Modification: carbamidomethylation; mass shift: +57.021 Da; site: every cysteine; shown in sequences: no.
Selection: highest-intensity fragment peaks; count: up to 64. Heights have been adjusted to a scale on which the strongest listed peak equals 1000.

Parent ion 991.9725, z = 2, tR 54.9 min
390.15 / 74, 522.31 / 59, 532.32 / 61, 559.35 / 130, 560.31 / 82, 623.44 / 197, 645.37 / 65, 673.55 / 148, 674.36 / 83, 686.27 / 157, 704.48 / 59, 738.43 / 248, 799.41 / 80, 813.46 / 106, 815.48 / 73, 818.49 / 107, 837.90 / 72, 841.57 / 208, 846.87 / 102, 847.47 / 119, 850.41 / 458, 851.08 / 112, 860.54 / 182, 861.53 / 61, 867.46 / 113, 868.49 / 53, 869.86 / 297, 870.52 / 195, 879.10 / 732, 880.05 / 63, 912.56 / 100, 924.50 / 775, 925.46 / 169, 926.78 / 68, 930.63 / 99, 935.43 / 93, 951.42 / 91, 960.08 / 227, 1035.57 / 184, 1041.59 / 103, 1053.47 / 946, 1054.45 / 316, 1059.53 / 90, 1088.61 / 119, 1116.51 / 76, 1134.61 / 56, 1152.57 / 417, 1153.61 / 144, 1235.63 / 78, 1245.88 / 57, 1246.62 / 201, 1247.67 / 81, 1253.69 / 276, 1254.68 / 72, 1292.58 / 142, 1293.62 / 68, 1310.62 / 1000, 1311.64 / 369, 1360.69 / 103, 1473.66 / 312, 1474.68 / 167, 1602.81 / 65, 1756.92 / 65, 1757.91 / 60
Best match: ILGPEYGTVEGEDTSM(+15.99)LR, probability 0.99
Mods: oxidation on M16
Elemental formula: C84H135N21O32S
Theoretical neutral mass: 1981.9303 Da
Precursor mass error: +0.1 ppm
Share of listed intensity explained: 76%
Bonds covered: 13 of 17
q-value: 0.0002
From protein: Outer dynein arm docking complex subunit 2 (ARMC4, A0A8V0XG65)
Organism: Gallus gallus
Precursor neutral mass: 1981.930 Da
Order not fixed by the main ion series: G3-P4, S15-R18
Annotated peaks: 522.31: y4, 623.44: y5, 645.37: a6, 673.55: b6, 674.36: b6 13C, 738.43: y6, 813.46: b8-H2O, 841.57: y15-H2O²⁺, 850.41: y15²⁺ or y7-NH3, 867.46: y7, 868.49: y7 13C, 879.10: y16²⁺, 912.56: b9-H2O, 924.50: y8, 925.46: y8 13C, 930.63: b9, 935.43: y17²⁺, 1035.57: y9-H2O, 1041.59: b10-H2O, 1053.47: y9, 1054.45: y9 13C, 1059.53: b10, 1088.61: a11, 1116.51: b11, 1134.61: y10-H2O, 1152.57: y10, 1153.61: y10 13C, 1235.63: y11-H2O, 1253.69: y11, 1254.68: y11 13C, 1292.58: y12-H2O, 1310.62: y12, 1311.64: y12 13C, 1360.69: b13, 1473.66: y13, 1474.68: y13 13C, 1602.81: y14, 1756.92: y16, 1757.91: y16 13C

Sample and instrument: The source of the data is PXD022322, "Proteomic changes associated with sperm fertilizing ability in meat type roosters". The material is from Gallus gallus. Recorded for this sample: material: spermatozoa. enzyme=trypsin. These spectra were measured on LTQ Orbitrap Velos. Fragments were measured at unit resolution, so match them within 0.5 m/z.